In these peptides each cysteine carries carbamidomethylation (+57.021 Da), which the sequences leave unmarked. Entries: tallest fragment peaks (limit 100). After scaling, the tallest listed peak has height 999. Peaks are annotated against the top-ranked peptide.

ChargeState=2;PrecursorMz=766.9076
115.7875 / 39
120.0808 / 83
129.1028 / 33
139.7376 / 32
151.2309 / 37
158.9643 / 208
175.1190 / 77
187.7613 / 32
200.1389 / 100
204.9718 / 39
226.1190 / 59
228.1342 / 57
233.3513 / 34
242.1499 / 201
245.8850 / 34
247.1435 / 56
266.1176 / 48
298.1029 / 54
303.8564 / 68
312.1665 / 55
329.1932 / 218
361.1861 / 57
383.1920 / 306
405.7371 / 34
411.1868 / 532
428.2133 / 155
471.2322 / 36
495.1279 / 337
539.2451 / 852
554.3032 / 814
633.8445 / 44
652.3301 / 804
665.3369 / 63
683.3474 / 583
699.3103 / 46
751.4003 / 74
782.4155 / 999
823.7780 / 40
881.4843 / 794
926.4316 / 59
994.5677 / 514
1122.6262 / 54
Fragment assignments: y1 +R at 175.1190 | y3 +PG at 329.1932 | y5 +PQ at 554.3032 | y6 +E at 683.3474 | y7 +V at 782.4155 | y8 +V at 881.4843 | y9 +L at 994.5677 | y10 +Q at 1122.6262 | b3 +(pyro)-QDA at 298.1029 | b4 +L at 411.1868 | b5 +Q at 539.2451 | b6 +L at 652.3301 | b7 +V at 751.4003 | y3-17 at 312.1665 | y6-18 at 665.3369 | a4 at 383.1920 | internal-PQ at 226.1190 | internal-LQ at 242.1499 | internal-DALQ at 428.2133
Peptide call: (pyro)-QDALQLVVEPQPGR, probability 0.99
Modified residues: cyclisation to pyroglutamate on the N-terminus; Elemental formula: C67H109N19O22; Theoretical neutral mass: 1531.7995 Da; Precursor mass error: +0.8 ppm; Explained intensity: 82%; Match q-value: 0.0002; Protein match: Uncharacterized protein (NVIE_1212, A0A060HFQ5); Organism: Nitrososphaera viennensis; Order not shown by the fragments: Q1-A3, P10-Q11, P12-G13

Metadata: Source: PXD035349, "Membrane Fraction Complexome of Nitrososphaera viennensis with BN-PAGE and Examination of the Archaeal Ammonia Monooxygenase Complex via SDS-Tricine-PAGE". Sample origin: Nitrososphaera viennensis EN76. Experimental condition: strain: EN76; material: membrane fraction; medium: freshwater medium with ammonium chloride and pyruvate; setting: continuous bioreactor culture; extract: n-dodecyl-beta-D-maltoside solubilised membrane proteins, gel bands. enzyme=trypsin. The mass spectrometer was Q Exactive HF. Peaks come from MaxQuant's processed lists, in which most multiply charged fragments are given as 1+.